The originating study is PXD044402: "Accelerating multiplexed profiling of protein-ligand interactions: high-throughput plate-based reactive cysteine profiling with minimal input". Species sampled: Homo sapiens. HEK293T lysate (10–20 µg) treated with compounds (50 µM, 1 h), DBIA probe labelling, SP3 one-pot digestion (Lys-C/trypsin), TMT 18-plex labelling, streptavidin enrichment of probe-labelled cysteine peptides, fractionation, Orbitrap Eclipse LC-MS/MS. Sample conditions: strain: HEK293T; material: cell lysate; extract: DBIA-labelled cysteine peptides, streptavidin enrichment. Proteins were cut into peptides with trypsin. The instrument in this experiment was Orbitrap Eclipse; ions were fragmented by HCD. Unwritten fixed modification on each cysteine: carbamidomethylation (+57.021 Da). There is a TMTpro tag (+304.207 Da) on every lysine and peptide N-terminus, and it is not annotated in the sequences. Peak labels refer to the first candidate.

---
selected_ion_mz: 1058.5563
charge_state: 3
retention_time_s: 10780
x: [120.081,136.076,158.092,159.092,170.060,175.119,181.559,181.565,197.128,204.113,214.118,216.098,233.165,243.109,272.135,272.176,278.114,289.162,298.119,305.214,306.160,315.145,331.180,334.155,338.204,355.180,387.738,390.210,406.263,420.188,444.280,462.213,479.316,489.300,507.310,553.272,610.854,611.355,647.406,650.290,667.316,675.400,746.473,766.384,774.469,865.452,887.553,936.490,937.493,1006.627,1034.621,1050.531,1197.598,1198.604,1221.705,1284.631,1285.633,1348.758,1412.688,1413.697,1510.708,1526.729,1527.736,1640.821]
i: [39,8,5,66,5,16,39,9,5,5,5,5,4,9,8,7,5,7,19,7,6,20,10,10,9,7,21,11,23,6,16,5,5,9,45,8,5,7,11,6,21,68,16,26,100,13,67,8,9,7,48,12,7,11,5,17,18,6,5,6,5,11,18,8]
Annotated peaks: imm(F) 120.081, imm(Y) 136.076, y1-NH3 158.092, imm(W) 159.092, y1 175.119, int(VN) 214.118, int(QS) 216.098, int(NQ) 243.109, y2-NH3 272.135, int(NY) 278.114, y2 289.162, intact tag 305.214, int(FW-CO) 306.160, int(WQ) 315.145, int(FW) 334.155, y3 390.210, b1 406.263, int(SFNA) 420.188, int(FWQ) 462.213, a2 479.316, b2-H2O 489.300, b2 507.310, y4 553.272, a4 647.406, y5-NH3 650.290, y5 667.316, b4 675.400, a5 746.473, y6 766.384, b5 774.469, y7 865.452, b6 887.553, y8 936.490, y8 13C 937.493, a7 1006.627, b7 1034.621, y9 1050.531, y10 1197.598, y11 1284.631, y11 13C 1285.633, b9 1348.758, y12 1412.688, y12 13C 1413.697, y13 1526.729, y13 13C 1527.736
Best candidate: TTPAVLFWQWINQSFNAVVNYTNR - 99%
Modifications: only the fixed ones | Elemental formula: C142[13C]7H218N36[15N]2O39 | Bond coverage: 20 of 23 | Source protein: Sideroflexin-1 (SFXN1, Q9H9B4) | Position in protein: 113-136 | Taxon: Homo sapiens | Residues whose order the peaks leave open: P3-A4, W8-Q9, W10-I11